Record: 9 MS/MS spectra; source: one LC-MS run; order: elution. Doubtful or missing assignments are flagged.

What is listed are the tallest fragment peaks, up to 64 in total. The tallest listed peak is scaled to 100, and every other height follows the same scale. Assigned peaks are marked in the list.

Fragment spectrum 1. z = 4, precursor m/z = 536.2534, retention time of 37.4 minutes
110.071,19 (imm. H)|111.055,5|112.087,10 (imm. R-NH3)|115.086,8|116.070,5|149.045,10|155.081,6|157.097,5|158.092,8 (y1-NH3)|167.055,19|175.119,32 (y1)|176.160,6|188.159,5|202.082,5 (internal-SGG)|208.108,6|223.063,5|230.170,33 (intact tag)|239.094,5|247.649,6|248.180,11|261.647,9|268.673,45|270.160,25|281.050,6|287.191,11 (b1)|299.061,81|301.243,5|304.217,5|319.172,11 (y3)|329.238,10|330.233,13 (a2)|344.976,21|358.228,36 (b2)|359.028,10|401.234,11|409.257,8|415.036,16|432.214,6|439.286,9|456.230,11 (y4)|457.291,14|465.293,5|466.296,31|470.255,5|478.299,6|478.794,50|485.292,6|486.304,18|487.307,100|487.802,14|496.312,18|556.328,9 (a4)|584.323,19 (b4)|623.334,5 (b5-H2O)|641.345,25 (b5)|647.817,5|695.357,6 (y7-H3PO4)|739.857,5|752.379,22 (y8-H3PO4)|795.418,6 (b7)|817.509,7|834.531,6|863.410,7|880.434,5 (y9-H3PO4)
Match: [+229.1629]-GAPEGPGPSGGAQGGS[+79.9663]IHSGR (prob. 99%)
Calculated monoisotopic mass: 2140.9854 Da
Cleavages seen: 8 of 20
From protein: Sulfiredoxin-1 (SRXN1, Q9BYN0)

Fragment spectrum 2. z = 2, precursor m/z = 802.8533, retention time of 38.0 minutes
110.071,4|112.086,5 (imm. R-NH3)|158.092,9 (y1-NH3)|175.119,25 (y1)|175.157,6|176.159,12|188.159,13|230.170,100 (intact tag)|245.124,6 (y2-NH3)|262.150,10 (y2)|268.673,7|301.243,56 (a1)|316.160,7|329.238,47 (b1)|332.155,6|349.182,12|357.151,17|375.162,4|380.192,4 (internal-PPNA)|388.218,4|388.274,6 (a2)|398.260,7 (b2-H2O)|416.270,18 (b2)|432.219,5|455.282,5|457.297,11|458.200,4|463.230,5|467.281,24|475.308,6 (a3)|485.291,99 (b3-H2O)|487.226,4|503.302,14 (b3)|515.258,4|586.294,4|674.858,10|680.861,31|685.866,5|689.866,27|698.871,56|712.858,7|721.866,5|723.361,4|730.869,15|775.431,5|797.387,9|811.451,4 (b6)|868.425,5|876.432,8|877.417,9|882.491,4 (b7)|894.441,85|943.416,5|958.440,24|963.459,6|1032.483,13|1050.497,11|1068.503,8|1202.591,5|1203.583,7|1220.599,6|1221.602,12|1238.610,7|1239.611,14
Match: [+229.1629]-VSSPPNAM[+15.9949]M[+15.9949]S[+79.9663]SR (prob. 90%)
Calculated monoisotopic mass: 1603.6938 Da
Cleavages seen: 7 of 11
From protein: Nuclear receptor coactivator 3 (NCOA3, Q9Y6Q9)

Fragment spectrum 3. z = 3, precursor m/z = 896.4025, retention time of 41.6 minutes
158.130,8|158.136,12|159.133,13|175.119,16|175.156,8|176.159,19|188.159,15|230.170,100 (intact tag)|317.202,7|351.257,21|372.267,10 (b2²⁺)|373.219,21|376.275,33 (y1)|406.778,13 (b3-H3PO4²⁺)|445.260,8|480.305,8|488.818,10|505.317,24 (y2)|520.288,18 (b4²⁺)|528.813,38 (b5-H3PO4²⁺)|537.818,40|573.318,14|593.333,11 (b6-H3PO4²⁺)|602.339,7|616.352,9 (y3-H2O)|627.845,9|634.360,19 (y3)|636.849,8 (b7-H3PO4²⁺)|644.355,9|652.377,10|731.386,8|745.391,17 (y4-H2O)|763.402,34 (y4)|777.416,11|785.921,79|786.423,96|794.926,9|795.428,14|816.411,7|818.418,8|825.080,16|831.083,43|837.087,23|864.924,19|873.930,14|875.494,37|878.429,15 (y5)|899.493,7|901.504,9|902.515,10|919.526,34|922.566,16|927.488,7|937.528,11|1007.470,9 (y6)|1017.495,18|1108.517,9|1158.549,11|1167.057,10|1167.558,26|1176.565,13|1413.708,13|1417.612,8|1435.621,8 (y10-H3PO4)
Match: [+229.1629]-K[+229.1629]RS[+79.9663]EDESET[+79.9663]EDEEEK[+229.1629] (prob. 45%); else [+229.1629]-K[+229.1629]RS[+79.9663]EDES[+79.9663]ETEDEEEK[+229.1629] (prob. 40%); else [+229.1629]-K[+229.1629]RSEDES[+79.9663]ET[+79.9663]EDEEEK[+229.1629] (prob. 15%)
Same sequence; the site is what is uncertain.
From protein: DNA replication licensing factor MCM3 (MCM3, P25205)

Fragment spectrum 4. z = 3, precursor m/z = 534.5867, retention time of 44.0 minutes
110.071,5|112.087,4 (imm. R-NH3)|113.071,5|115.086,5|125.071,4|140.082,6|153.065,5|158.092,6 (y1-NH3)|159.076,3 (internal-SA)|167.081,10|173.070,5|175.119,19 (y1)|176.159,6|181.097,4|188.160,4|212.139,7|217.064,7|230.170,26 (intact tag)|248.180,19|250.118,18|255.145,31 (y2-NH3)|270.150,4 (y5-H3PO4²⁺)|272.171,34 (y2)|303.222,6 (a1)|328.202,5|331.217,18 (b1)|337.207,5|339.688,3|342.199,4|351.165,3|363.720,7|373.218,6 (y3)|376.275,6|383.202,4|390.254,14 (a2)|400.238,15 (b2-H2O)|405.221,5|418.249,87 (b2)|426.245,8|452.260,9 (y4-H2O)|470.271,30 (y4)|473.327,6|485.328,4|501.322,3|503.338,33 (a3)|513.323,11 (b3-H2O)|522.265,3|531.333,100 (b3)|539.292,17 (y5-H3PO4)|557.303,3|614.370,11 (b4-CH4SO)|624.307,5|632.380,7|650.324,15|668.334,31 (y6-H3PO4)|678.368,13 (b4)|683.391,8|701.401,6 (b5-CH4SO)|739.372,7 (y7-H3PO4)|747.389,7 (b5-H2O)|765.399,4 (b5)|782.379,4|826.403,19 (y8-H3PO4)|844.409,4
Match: [+229.1629]-TSLM[+15.9949]SAES[+79.9663]PTPR (prob. 99%)
Calculated monoisotopic mass: 1600.7371 Da
Cleavages seen: 9 of 11
From protein: Presenilin-2 (PSEN2, P49810)

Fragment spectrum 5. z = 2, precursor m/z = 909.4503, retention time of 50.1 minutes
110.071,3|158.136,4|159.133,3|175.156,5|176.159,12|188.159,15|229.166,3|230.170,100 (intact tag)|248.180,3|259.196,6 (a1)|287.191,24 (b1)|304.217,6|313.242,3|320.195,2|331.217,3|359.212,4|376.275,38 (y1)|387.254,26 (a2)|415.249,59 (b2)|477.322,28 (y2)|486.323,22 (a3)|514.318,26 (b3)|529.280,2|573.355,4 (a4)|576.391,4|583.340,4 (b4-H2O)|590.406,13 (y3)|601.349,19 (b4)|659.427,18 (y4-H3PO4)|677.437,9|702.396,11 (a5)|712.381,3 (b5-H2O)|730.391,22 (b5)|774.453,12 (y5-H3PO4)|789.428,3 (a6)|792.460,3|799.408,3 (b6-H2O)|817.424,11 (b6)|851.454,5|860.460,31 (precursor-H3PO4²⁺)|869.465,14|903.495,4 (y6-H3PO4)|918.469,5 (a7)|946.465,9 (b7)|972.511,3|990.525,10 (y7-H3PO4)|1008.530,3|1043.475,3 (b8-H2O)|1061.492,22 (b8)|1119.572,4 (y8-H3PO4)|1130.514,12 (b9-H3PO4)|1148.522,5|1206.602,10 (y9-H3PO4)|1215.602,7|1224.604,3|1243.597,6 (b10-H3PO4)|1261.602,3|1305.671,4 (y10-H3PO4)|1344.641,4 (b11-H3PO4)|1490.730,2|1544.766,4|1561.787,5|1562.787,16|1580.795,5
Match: [+229.1629]-GQVSESEDS[+79.9663]ITK[+229.1629] (prob. 98%)
Calculated monoisotopic mass: 1816.8861 Da
Cleavages seen: 11 of 11
From protein: Chromosome-associated kinesin KIF4A (KIF4A, O95239)

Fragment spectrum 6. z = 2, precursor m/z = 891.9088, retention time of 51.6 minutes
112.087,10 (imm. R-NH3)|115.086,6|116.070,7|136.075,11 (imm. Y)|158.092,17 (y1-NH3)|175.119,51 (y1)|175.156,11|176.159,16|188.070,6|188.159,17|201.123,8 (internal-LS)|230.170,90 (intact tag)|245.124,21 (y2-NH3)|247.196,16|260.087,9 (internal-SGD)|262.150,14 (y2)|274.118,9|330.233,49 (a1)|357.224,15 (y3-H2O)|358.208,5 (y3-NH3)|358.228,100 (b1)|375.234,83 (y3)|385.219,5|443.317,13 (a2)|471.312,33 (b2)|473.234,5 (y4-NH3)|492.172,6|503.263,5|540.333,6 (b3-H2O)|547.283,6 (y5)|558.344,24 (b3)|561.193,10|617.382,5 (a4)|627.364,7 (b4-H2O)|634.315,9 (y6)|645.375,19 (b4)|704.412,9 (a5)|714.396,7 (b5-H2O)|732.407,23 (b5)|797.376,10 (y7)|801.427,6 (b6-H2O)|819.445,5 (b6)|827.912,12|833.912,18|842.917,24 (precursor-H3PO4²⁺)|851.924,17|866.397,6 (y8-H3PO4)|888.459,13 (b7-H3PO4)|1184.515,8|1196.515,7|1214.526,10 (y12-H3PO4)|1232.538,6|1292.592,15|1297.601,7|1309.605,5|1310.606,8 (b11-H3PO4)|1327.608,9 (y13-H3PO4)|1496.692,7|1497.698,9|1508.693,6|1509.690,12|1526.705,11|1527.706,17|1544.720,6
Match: [+229.1629]-QLSSSSS[+79.9663]YSGDISR (prob. 95%)
Calculated monoisotopic mass: 1781.8036 Da
Cleavages seen: 12 of 13
From protein: Multidrug resistance-associated protein 1 (ABCC1, P33527)

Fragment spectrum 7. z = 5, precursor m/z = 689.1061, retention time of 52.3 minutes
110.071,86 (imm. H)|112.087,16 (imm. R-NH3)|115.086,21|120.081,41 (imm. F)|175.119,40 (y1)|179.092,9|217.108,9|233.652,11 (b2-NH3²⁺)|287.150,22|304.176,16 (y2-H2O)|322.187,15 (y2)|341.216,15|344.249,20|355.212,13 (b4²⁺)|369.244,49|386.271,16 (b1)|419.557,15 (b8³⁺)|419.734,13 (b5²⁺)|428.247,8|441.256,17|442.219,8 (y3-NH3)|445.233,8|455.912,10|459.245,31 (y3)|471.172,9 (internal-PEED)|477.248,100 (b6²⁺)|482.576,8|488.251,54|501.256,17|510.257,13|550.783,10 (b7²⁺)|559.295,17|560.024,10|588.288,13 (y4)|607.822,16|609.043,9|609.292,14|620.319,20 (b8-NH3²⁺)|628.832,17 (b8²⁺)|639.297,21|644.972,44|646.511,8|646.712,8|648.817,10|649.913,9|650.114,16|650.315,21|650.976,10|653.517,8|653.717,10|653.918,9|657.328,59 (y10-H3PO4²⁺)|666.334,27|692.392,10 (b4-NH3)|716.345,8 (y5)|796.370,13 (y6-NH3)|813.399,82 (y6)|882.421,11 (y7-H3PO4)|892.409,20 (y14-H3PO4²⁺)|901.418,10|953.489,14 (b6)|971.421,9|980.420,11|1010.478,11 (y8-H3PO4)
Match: [+229.1629]-RPPEEDFRHS[+79.9663]PEEDFRQS[+79.9663]PQEHFR (prob. 99%)
Calculated monoisotopic mass: 3440.4928 Da
Cleavages seen: 12 of 23
From protein: RNA-binding protein 12B (RBM12B, Q8IXT5)

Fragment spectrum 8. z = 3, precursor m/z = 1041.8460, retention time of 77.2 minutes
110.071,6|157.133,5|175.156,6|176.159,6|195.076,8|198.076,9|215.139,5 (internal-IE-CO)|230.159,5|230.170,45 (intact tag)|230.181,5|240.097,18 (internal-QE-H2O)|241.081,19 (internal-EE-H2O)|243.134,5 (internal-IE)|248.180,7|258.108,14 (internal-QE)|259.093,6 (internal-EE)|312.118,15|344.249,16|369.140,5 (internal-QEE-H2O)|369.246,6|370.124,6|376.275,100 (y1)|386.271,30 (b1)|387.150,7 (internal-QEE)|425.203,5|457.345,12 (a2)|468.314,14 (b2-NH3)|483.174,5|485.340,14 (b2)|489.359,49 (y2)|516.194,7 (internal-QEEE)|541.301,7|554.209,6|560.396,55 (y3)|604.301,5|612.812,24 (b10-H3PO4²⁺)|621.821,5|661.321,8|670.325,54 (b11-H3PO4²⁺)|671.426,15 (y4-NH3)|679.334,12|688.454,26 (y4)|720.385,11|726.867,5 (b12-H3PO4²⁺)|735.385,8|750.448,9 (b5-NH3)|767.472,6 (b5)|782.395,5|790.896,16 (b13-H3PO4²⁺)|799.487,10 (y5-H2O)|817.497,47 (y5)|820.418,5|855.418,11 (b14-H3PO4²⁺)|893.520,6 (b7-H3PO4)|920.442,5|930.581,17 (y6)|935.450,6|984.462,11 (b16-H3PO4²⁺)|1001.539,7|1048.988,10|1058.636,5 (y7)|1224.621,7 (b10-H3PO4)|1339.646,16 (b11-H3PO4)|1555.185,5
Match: [+229.1629]-RVPGQGS[+79.9663]SEDDLQEEEQIEQAIK[+229.1629] (prob. 55%); else [+229.1629]-RVPGQGSS[+79.9663]EDDLQEEEQIEQAIK[+229.1629] (prob. 45%)
Same sequence; the site is what is uncertain.
From protein: Secretogranin-2 (SCG2, P13521)

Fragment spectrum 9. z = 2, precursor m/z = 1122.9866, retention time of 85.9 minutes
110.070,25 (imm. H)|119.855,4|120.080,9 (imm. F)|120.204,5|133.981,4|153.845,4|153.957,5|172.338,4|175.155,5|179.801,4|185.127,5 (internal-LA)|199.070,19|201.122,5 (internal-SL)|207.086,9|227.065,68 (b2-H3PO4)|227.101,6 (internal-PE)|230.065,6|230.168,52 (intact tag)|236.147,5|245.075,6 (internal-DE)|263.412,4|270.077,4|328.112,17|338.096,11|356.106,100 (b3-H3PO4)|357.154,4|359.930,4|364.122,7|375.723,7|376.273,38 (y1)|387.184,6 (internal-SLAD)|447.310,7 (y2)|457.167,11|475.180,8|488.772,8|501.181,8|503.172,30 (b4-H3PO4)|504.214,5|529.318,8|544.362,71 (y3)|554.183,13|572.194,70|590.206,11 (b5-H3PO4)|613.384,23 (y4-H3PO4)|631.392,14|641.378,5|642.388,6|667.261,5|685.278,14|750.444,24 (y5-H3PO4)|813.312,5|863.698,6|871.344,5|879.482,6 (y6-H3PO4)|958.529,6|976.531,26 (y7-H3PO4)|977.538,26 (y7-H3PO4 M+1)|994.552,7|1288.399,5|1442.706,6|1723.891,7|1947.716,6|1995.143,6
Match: [+42.0106]-S[+79.9663]DEFSLADALPEHS[+79.9663]PAK[+229.1629] (prob. 98%)
Calculated monoisotopic mass: 2243.9592 Da
Cleavages seen: 3 of 16
From protein: MAPK-interacting and spindle-stabilizing protein-like (MAPK1IP1L, Q8NDC0)

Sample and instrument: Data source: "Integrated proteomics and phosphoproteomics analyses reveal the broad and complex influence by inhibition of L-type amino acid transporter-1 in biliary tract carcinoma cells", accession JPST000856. The sample is from Homo sapiens. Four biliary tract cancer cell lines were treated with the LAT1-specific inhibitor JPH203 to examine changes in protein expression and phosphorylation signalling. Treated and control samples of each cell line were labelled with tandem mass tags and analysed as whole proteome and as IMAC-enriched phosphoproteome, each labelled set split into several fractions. Experimental condition: strain: KKU-100; material: biliary tract cancer cells; extract: IMAC phosphopeptide enrichment. Proteolytic enzyme: trypsin. The instrument was Q Exactive.